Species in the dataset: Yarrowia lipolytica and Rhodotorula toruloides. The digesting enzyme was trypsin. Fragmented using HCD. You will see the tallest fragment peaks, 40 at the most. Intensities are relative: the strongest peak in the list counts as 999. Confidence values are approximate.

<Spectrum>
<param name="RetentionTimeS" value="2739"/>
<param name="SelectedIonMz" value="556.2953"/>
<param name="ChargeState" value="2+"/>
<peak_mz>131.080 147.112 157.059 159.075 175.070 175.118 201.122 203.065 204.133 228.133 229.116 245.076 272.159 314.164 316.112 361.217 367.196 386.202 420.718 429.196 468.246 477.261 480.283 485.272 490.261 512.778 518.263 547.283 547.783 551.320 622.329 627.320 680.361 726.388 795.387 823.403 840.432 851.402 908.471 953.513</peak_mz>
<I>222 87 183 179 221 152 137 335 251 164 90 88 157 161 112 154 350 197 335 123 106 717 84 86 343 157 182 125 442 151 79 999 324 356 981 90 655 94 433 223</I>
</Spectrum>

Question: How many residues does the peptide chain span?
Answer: Peptide length = 10 residues.

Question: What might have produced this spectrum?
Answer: SALNVHESVR (0.99)

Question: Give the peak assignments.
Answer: 131.08 is a2; 159.08 is b2; 175.12 is y1; 228.13 is internal-LN; 272.16 is b3; 314.16 is y5++; 361.22 is y3; 386.20 is b4; 420.72 is y7++; 468.25 is b5-NH3; 477.26 is y8++; 485.27 is b5; 490.26 is y4; 512.78 is y9++; 547.78 is parent-NH3++; 622.33 is b6; 627.32 is y5; 726.39 is y6; 823.40 is y7-NH3; 840.43 is y7; 953.51 is y8

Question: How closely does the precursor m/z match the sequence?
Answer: The mass error is -1.9 ppm, as the calculated m/z is 556.2964.

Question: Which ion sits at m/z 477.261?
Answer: m/z 477.261 is labelled y8++, which refers to the last 8 residues (LNVHESVR), charge 2+.

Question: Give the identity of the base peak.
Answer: The peak at m/z 627.320 is the ion y5, which here means the last 5 residues (HESVR), charge 1+.